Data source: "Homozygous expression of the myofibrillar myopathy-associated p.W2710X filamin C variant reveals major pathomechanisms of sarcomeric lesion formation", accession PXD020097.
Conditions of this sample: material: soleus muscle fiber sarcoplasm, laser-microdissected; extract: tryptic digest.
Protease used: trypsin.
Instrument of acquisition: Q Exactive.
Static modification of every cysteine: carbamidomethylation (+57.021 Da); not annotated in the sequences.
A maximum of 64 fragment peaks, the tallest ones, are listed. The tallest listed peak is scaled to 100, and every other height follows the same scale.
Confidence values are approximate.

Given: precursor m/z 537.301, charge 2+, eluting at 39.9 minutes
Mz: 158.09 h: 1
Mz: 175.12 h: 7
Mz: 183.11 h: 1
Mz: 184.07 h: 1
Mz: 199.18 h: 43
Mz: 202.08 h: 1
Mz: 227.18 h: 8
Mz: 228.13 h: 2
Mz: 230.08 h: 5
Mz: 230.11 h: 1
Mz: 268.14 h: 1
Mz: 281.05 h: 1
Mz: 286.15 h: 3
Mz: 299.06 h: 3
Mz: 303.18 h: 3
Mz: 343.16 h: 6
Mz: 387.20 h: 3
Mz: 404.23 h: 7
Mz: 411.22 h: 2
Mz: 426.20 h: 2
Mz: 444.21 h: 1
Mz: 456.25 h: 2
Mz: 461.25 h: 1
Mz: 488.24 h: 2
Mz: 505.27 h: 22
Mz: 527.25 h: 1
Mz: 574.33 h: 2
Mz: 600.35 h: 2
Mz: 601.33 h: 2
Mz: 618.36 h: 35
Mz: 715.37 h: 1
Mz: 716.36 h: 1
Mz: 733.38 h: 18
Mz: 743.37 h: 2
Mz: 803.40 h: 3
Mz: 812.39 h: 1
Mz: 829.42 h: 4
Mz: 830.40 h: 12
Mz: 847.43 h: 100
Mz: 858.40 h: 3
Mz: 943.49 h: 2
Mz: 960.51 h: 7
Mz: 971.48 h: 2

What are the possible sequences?
LINDLTTQR - 0.99

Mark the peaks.
ion	m/z
y1-17	158.09
y1	175.12
a2	199.18
int ND-28	202.08
b2	227.18
int IN	228.13
int ND	230.08
int TQ	230.11
y2-17	286.15
y2	303.18
int IND	343.16
y3-17	387.20
y3	404.23
int NDLT	444.21
b4	456.25
y4-17	488.24
y4	505.27
y5-18	600.35
y5-17	601.33
y5	618.36
y6-18	715.37
y6-17	716.36
y6	733.38
y7-18	829.42
y7-17	830.40
y7	847.43
y8-17	943.49
y8	960.51

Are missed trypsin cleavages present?
Count: 0.

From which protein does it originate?
Myosin-2 (Myh2, G3UW82), residues 1276 to 1284.